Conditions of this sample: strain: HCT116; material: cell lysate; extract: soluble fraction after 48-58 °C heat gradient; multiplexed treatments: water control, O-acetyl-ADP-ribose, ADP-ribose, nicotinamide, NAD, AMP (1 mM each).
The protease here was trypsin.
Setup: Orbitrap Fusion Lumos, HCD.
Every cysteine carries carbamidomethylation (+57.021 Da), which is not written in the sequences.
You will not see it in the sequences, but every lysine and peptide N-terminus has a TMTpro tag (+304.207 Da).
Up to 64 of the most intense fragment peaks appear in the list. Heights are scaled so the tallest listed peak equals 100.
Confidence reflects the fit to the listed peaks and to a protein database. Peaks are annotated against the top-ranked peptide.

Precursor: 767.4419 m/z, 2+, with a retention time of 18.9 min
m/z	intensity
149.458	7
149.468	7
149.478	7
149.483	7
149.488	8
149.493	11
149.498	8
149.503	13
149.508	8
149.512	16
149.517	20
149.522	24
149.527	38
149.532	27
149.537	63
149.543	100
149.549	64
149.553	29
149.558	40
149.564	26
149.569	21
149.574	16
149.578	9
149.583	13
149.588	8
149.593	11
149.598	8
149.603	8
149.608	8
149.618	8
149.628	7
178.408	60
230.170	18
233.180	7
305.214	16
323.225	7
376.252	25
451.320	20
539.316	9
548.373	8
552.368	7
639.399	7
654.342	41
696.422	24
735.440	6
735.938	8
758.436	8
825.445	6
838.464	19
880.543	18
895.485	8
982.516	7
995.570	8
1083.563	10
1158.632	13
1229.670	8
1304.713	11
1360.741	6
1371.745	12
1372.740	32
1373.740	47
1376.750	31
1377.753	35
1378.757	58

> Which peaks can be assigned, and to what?
mz,ion
451.320,y1
552.368,y2
639.399,y3
696.422,y4
880.543,y6
995.570,y7
1158.632,y8
376.252,b1
539.316,b2
654.342,b3
838.464,b5
895.485,b6
982.516,b7
1083.563,b8
758.436,precursor-H2O++
305.214,intact tag

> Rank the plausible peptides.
{"AYDIAGSTK": "99%"}

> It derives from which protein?
DNA topoisomerase 2-alpha (TOP2A, P11388), residues 243 to 251.